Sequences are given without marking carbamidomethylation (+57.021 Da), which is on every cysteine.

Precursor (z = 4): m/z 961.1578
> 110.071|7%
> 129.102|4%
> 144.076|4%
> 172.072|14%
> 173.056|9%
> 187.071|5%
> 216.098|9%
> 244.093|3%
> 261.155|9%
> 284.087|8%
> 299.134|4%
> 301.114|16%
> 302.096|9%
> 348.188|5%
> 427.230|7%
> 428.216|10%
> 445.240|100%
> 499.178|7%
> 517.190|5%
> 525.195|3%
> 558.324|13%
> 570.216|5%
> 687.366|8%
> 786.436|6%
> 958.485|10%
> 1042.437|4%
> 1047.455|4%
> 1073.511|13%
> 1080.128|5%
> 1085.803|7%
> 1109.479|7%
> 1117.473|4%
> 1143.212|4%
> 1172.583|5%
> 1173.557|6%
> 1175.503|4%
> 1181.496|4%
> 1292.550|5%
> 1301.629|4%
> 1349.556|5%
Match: N[Deamidated]GENTANGEENGAHTIANNHTDM[Oxidation]MEVDGDVEIPSNK
Certainty: 0.80
Measured neutral mass: 3840.602 Da
Assigned peaks: 110.071 (immonium H) | 129.102 (y1-18) | 144.076 (int(NG-28)) | 172.072 (int(NG)) | 173.056 (b2) | 187.071 (int(GE)) | 216.098 (int(NT)) | 244.093 (int(EN)) | 261.155 (y2) | 284.087 (b3-18) | 299.134 (int(PSN)) | 301.114 (int(GEN)) | 302.096 (b3) | 348.188 (y3) | 427.230 (y4-18) | 428.216 (y4-17) | 445.240 (y4) | 499.178 (b5-18) | 517.190 (b5) | 558.324 (y5) | 570.216 (b6-18) | 687.366 (y6) | 786.436 (y7) | 958.485 (y9) | 1047.455 (y29^3) | 1073.511 (y10) | 1172.583 (y11) | 1301.629 (y12)

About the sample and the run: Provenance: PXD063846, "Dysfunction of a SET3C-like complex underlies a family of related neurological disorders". The analysed material came from Mus musculus. Sample conditions: strain: Flp-In T-REx 293; material: cells; genotype: TBLR1 knockout; treatment: bait: wild-type TBLR1-mCherry. The digestion used trypsin. Fragmentation type: HCD.